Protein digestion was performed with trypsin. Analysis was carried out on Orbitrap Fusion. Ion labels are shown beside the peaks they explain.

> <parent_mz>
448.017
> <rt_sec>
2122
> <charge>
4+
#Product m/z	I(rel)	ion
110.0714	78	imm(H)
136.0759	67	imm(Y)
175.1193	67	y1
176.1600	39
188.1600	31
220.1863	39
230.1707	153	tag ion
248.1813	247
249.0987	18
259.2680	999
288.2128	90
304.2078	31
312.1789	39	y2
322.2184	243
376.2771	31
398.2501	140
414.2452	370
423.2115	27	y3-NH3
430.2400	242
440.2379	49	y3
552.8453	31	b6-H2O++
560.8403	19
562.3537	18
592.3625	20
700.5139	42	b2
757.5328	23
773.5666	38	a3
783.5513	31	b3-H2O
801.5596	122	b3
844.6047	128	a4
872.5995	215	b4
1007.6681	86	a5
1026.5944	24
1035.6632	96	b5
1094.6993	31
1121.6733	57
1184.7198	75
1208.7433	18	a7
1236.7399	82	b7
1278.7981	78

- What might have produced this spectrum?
  [TMT6plex]-LK[TMT6plex]TAYSNLQHR, probability 0.99

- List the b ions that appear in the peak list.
  b2, b3, b4, b5 and b7.